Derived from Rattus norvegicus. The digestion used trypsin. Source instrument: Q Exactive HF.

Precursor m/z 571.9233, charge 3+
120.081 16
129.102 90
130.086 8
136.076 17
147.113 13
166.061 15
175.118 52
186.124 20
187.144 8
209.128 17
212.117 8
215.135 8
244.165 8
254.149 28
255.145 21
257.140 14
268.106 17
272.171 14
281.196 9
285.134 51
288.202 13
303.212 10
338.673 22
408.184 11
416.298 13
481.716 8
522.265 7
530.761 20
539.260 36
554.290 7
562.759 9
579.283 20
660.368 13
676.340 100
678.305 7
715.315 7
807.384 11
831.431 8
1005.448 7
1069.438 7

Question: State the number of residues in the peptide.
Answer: A total of 14 residues.

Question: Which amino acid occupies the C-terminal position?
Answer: Arginine (R)

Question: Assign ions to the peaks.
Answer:
ion	m/z
y1+ +R	175.12
y2+ +P	272.17
y4+ +SY	522.27
y5+ +G	579.28
y6+ +P	676.34
y6++	338.67
y7+ +M	807.38
y9+ +DM(+15.99)	1069.44
y12++ +MTK	715.32
b2+ +FH	285.13
y2-NH3+	255.15
y9-CH4SO+	1005.45
a2+	257.14
F immonium	120.08
Y immonium	136.08

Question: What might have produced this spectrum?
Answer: FHMTKDM(+15.99)MPGSYPR
Certainty: 85%
Competing matches: FHMTKDMM(+15.99)PGSYPR (confidence 10%)
Localization is not certain.